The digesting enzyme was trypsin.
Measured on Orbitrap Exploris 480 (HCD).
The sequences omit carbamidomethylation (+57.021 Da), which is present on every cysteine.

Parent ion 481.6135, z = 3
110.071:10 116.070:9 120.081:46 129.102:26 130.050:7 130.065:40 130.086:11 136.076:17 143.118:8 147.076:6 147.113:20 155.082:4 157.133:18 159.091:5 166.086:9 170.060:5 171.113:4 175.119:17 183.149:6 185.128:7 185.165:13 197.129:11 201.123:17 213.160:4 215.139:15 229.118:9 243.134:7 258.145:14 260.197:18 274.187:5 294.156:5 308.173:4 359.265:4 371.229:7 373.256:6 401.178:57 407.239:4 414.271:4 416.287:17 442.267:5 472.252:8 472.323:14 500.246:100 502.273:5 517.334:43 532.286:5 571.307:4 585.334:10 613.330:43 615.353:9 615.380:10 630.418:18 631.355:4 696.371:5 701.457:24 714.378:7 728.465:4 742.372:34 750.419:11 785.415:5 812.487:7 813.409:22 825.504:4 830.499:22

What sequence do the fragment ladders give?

Precursor record: m/z 481.6135 | charge 3+ | neutral mass 1441.819 Da.

y ladder as read from the C-terminus, with water plus a proton (19.018) as the base:
y1 147.113: +128.095 = K
y2 260.197: +113.084 = L/I
y3 359.265: +99.068 = V
y4 416.287: +57.022 = G
y5 517.334: +101.047 = T
y6 630.418: +113.084 = L/I
y7 701.457: +71.039 = A
y8 830.499: +129.042 = E
From: last y ion; to: whole peptide (MH+); difference: 612.33 = a gap, not read here

In the b series, reading runs from the N-terminus and begins at a proton (1.007):
b 401.178: +400.171 = a gap, not read here
b 500.246: +99.068 = V
b 613.330: +113.084 = L/I
b 742.372: +129.042 = E
b 813.409: +71.037 = A

Partial sequence: (400.171 Da)VLEALTGVLK. L = Leu or Ile.

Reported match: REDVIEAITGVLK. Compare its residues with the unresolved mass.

The gap of 400.171 is RED, calculated 400.171.
The whole peptide comes to 1441.814 Da, against 1441.819 measured.

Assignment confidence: 0.99
Peak annotations: 147.113 y1, 260.197 y2, 359.265 y3, 416.287 y4, 517.334 y5, 630.418 y6, 701.457 y7, 830.499 y8, 401.178 b3, 500.246 b4, 613.330 b5, 742.372 b6, 813.409 b7, 129.102 y1-H2O, 130.086 y1-NH3, 812.487 y8-H2O, 407.239 y8-NH3^2+, 472.252 a4, 585.334 a5, 714.378 a6, 785.415 a7, 157.133 int(AI-CO), 185.128 int(AI), 185.165 int(VI-CO), 197.129 int(IT-H2O), 213.160 int(VI), 215.139 int(IT), 243.134 int(IE), 258.145 int(TGV), 371.229 int(ITGV)